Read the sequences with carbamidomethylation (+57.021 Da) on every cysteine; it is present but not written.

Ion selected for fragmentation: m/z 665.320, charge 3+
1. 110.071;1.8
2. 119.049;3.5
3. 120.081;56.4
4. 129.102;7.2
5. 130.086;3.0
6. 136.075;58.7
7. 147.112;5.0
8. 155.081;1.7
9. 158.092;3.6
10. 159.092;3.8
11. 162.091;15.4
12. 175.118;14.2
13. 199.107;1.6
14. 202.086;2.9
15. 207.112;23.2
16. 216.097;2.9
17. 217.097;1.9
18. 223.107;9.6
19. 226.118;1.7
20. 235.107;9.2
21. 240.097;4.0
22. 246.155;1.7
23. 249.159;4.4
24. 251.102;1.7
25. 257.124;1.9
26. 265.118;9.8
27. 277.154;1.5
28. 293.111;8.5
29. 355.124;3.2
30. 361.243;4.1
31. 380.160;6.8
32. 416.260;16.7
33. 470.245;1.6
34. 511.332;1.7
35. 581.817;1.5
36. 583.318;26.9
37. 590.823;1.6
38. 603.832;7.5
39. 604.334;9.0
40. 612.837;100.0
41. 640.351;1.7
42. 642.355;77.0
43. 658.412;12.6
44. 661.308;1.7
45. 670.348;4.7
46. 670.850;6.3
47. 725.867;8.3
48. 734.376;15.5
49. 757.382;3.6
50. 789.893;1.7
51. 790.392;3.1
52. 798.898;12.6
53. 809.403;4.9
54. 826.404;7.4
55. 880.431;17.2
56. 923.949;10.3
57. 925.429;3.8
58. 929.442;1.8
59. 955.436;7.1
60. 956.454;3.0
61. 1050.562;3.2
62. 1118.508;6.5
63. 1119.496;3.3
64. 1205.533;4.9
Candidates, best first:
#1 FSYEQDPTLRDPEAVAR (very strong, 99%)
Modifications: none
Chemical formula: C87H132N24O30
Theoretical neutral mass: 1992.9541 Da
Bonds covered: 11 of 16
From protein: Probable threonine protease PRSS50 (PRSS50, Q9UI38)
Taxon: Homo sapiens
Residues whose order the peaks leave open: P7-R10, P12-E13, A14-V15
Ion assignments: 612.837 (y11^2); 642.355 (y6); 136.075 (immonium Y); 120.081 (immonium F); 583.318 (PTLRD internal); 207.112 (a2); 880.431 (y15^2); 416.260 (y4); 734.376 (y13^2); 175.118 (y1); 798.898 (y14^2); 923.949 (y16^2); 265.118 (YE-CO internal); 223.107 (SY-CO internal); 235.107 (b2); 604.334 (y11-H2O^2 isotope); 293.111 (YE internal); 725.867 (y13-NH3^2); 603.832 (y11-H2O^2); 380.160 (b3-H2O); 670.850 (y12^2 isotope); 670.348 (y12^2); 757.382 (y7); 158.092 (y1-NH3); 790.392 (y14-NH3^2); 217.097 (b2-H2O); 789.893 (y14-H2O^2); 251.102 (SY internal); 246.155 (y2); 199.107 (PT internal)

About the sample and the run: Sample species: Homo sapiens. Which fragmentation method? HCD.